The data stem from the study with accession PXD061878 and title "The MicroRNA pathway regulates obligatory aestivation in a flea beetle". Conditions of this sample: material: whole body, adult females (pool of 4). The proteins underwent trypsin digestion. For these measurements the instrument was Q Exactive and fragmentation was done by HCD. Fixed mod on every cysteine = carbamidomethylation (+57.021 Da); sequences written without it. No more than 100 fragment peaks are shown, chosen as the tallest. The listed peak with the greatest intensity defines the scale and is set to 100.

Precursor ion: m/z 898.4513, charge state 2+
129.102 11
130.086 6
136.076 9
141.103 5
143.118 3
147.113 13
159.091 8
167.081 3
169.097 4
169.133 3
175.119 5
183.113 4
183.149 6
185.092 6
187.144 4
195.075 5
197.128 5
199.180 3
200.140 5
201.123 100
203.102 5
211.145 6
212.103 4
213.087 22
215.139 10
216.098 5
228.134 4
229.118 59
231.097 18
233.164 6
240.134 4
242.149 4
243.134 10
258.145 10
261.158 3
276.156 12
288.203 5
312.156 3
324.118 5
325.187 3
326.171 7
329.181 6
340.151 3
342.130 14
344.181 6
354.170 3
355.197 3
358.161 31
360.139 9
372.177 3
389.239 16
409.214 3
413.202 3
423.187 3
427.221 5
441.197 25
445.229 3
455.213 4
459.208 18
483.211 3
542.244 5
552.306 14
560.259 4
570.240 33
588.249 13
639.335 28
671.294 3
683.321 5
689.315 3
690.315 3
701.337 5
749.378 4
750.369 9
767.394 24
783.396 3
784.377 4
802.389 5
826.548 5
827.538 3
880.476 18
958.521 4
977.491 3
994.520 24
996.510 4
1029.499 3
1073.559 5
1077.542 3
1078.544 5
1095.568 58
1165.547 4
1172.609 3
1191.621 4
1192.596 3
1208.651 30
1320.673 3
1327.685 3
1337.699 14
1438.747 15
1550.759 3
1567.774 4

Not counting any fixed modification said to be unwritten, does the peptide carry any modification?
The answer is no.

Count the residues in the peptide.
The peptide has 15 residues.

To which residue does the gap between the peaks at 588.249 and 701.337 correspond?
The peaks are 113.088 apart, matching leucine or isoleucine (L/I) with residue mass 113.084.

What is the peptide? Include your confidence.
DIETEITNIQSYLEK
Assignment confidence: high, 99%
Other possibilities: n/a

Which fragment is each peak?
y1-H2O at 129.102; y1-NH3 at 130.086; immonium Y at 136.076; y1 at 147.113; int. IT-CO at 187.144; int. IT-H2O at 197.128; int. NI-CO at 200.140; a2 at 201.123; int. ET-CO at 203.102; int. ET-H2O at 213.087; int. IT at 215.139; int. TN at 216.098; int. NI at 228.134; b2 at 229.118; int. ET at 231.097; int. IQ at 242.149; int. IE at 243.134; y2-H2O at 258.145; y2 at 276.156; int. IET-H2O at 326.171; int. ITN at 329.181; b3-H2O at 340.151; int. ETE-H2O at 342.130; int. IET at 344.181; b3 at 358.161; int. ETE at 360.139; y3 at 389.239; b4-H2O at 441.197; int. TEIT at 445.229; b4 at 459.208; y4 at 552.306; a5 at 560.259; b5-H2O at 570.240; b5 at 588.249; y5 at 639.335; b6-H2O at 683.321; b6 at 701.337; y6-H2O at 749.378; y6-NH3 at 750.369; y6 at 767.394; b7-H2O at 784.377; b7 at 802.389; y7 at 880.476; y8-NH3 at 977.491; y8 at 994.520; y9-NH3 at 1078.544; y9 at 1095.568; y10-NH3 at 1191.621; y10 at 1208.651; y11-NH3 at 1320.673; y11 at 1337.699; y12 at 1438.747; y13-NH3 at 1550.759; y13 at 1567.774

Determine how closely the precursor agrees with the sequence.
Since the calculated m/z is 898.4516, the error works out to -0.4 ppm.

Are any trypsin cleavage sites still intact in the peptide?
The peptide contains none.